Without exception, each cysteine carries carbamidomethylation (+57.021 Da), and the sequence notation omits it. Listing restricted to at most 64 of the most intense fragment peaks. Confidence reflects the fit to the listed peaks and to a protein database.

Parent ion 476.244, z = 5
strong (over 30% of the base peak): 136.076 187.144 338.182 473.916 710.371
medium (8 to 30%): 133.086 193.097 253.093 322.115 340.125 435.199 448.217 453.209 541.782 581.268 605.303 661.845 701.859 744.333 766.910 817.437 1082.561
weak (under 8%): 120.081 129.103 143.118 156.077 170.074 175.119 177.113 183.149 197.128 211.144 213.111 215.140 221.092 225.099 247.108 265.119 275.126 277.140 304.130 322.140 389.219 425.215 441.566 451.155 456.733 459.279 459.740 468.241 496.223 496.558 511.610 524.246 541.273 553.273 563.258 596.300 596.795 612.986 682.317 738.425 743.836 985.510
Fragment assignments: 136.076 (Imm-Y), 175.119 (y1), 183.149 (int LP-CO), 187.144 (int TL-CO), 193.097 (int GY-CO), 197.128 (int TL-H2O), 211.144 (int LP), 215.140 (int TL), 221.092 (int GY), 225.099 (a2), 247.108 (int YT-H2O), 253.093 (b2), 265.119 (int YT), 304.130 (int GYT-H2O), 322.115 (b3-H2O), 322.140 (int GYT), 338.182 (y2), 340.125 (b3), 425.215 (a4), 435.199 (b4-H2O), 441.566 (y10+++), 453.209 (b4), 473.916 (y11+++), 511.610 (y12+++), 524.246 (b5), 541.273 (y8++), 553.273 (a6), 563.258 (b6-H2O), 581.268 (b6), 596.300 (y9-H2O++), 596.795 (y9-NH3++), 605.303 (y9++), 661.845 (y10++), 682.317 (y5), 701.859 (y11-NH3++), 710.371 (y11++), 738.425 (int PLQRKD), 744.333 (b7), 766.910 (y12++), 817.437 (y13++)
Peptide call: DHSLAGYTLPLQRKDTQDYR [99%]
Modified residues: none | Protein's organism: Trichoplusia ni | Measured neutral mass: 2376.184 Da

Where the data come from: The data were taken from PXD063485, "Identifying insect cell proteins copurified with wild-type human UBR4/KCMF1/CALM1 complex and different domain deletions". Sample source (organism): Trichoplusia ni. Sample details: strain: High Five cells; material: purified recombinant human UBR4/KCMF1/CALM1 complex with copurified insect proteins; extract: HisTrap affinity and size-exclusion purification. Proteolysis: Asp-N. Fragmentation was carried out by HCD, with Orbitrap Exploris 480 as the instrument.